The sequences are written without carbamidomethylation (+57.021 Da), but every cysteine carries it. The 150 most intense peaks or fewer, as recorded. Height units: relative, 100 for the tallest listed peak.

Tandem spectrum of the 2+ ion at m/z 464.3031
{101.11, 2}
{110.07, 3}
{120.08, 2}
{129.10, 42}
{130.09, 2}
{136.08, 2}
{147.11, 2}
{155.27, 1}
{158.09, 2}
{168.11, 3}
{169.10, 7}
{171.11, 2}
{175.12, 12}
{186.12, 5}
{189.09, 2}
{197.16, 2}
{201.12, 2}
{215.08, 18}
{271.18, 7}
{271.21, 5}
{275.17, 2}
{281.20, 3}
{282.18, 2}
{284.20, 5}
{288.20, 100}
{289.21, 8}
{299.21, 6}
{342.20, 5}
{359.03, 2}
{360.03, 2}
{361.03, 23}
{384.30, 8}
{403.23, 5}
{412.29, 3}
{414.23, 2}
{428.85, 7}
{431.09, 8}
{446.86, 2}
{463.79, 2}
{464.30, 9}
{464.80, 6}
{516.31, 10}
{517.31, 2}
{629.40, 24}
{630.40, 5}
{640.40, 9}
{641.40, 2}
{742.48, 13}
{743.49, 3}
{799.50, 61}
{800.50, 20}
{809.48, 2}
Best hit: KGIIIDLR
Confidence: confident, 99%
Modified residues: none; Elemental formula: C42H78N12O11; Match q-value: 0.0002; From protein: Tail-specific protease (NAMH_0652, B9L8V6); Precursor neutral mass: 926.592 Da
Annotated peaks:
101.11,a1
158.09,y1-NH3
168.11,b2-H2O
169.10,b2-NH3
171.11,int. GI
175.12,y1
186.12,b2
271.18,y2-NH3
271.21,a3
281.20,b3-H2O
282.18,b3-NH3
284.20,int. GII
288.20,y2
289.21,y2 isotope
299.21,b3
342.20,int. IID
384.30,a4
403.23,y3
412.29,b4
464.30,precursor++
464.80,precursor++ isotope
516.31,y4
517.31,y4 isotope
629.40,y5
630.40,y5 isotope
640.40,b6
641.40,b6 isotope
742.48,y6
743.49,y6 isotope
799.50,y7
800.50,y7 isotope

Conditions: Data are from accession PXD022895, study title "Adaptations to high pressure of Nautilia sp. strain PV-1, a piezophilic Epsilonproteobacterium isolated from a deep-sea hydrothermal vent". The sample under study is from Nautilia sp. PV-1. The sample: strain: PV-1; material: cells; genome: NZ_CP026530. Proteins were subjected to digestion with trypsin. Which instrument? Q Exactive HF.